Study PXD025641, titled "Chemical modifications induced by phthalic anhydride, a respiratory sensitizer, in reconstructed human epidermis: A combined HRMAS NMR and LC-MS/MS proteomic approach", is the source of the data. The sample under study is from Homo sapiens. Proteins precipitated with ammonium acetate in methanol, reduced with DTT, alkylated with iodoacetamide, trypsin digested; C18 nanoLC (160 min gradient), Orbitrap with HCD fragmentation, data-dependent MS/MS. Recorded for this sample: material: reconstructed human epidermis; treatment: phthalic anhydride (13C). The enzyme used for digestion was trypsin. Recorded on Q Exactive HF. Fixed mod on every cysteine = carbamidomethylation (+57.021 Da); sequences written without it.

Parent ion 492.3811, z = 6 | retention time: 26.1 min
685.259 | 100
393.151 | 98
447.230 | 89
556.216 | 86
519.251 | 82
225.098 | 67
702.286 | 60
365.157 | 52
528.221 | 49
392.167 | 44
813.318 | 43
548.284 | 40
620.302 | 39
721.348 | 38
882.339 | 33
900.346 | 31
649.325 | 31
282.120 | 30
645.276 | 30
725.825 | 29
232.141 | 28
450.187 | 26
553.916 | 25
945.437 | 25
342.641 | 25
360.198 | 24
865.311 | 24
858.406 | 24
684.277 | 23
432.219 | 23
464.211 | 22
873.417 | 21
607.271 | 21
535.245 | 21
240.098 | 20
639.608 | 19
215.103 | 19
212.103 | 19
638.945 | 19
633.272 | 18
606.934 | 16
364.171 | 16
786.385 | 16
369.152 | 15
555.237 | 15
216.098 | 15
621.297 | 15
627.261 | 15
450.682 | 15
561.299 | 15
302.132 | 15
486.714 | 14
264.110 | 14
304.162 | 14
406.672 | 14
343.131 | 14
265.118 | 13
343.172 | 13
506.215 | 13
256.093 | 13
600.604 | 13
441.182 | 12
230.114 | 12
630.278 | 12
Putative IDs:
1. QGSHYEQSVDSSGHSGSHHSHTTSQER | high
Mods: none
Molecular formula: C117H173N43O48
Calculated monoisotopic mass: 2948.2418 Da
Organism: Homo sapiens
What each peak is: b6-NH3+ (685.259); b4-NH3+ (393.151); b5-NH3+ (556.216); y4+ (519.251); int. SH (225.098); b6+ (702.286); b4-H2O+ (392.167); b7-NH3+ (813.318); y5+ (620.302); y6+ (721.348); b8-NH3+ (900.346); int. GSH (282.120); y18+++ (645.276); y13++ (725.825); b8-H2O++ (450.187); y8+ (945.437); b6-H2O++ (342.641); y7+ (858.406); b6-H2O+ (684.277); y3+ (432.219); y17+++ isotope (607.271); int. VD (215.103); y17+++ (606.934); int. SSGH (369.152); b5-H2O+ (555.237); int. QS (216.098); b8-NH3++ (450.682); int. SVD (302.132); int. GSH-H2O (264.110); y2+ (304.162); b7-H2O++ (406.672); b6-NH3++ (343.131); b3-NH3+ (256.093)